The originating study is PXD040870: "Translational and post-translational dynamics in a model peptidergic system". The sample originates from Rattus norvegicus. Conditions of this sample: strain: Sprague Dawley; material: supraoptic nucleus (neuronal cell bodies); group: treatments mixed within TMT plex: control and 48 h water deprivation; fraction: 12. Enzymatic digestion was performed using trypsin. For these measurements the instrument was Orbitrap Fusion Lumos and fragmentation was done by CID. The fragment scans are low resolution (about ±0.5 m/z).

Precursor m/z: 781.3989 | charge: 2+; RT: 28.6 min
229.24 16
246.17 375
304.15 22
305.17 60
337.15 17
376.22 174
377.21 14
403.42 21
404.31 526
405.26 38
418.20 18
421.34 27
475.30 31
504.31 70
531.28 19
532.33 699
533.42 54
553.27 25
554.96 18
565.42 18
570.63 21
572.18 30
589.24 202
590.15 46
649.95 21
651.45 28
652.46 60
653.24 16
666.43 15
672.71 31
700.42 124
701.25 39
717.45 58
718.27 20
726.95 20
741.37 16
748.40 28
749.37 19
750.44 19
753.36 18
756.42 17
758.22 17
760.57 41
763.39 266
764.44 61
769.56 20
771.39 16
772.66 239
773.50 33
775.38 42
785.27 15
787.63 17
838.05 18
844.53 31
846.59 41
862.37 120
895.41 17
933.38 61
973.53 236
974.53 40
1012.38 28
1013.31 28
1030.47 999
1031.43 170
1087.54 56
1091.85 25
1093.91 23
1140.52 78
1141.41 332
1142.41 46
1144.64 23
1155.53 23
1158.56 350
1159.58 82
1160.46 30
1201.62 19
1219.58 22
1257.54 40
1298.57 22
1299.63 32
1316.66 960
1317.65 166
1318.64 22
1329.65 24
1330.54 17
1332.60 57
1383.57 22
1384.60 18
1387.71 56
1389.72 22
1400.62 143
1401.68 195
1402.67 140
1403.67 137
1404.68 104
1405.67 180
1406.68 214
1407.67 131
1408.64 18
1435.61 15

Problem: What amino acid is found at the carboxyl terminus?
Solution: R, that is, arginine.

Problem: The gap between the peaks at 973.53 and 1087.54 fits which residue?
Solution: Gap of 114.01 observed, consistent with residue mass 114.04 for asparagine (N).

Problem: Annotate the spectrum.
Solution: 246.17 y2, 418.20 y4, 475.30 y5, 589.24 y6, 775.38 y8, 862.37 y9, 933.38 y10, 1030.47 y11, 1158.56 y12, 404.31 b1, 532.33 b2, 700.42 b4, 844.53 b6, 973.53 b7, 1087.54 b8, 1144.64 b9, 1201.62 b10, 1316.66 b11, 1387.71 b12, 572.18 y6-NH3, 1012.38 y11-H2O, 1140.52 y12-H2O, 1298.57 b11-H2O, 1299.63 b11-NH3, 376.22 a1, 504.31 a2, 772.66 p-H2O^2+, 405.26 b1 M+1, 533.42 b2 M+1, 590.15 y6 M+1, 974.53 b7 M+1, 1031.43 y11 M+1, 1159.58 y12 M+1, 1317.65 b11 M+1

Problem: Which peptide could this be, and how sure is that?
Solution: (tmtpro)-VQPASGENGGDAR [0.99]